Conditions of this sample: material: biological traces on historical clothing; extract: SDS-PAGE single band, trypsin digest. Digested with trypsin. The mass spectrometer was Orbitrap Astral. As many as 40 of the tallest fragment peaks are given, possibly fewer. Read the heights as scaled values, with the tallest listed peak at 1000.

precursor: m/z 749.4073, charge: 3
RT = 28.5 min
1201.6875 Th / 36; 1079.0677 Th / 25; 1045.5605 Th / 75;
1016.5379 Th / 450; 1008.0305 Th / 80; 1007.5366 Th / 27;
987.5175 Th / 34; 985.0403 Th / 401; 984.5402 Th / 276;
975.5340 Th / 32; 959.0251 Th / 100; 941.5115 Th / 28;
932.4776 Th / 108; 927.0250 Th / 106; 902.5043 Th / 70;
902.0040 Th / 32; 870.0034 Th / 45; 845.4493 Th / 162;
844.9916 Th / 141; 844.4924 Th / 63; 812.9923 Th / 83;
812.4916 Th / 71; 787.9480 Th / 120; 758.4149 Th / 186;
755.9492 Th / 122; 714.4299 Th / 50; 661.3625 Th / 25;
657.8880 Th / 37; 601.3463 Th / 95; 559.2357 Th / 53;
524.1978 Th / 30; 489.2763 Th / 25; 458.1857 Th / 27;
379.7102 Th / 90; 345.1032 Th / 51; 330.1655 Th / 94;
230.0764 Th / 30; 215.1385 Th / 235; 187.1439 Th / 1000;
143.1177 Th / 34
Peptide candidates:
1) VETVDRFQILTLWLPDSLT (possible, 60%)
2) none of these (possible, 40%)
Labelled peaks: y2-H2O (215.1385), b3 (330.1655), y16 2+ (959.0251), b17 2+ (1007.5366), y9 (1045.5605)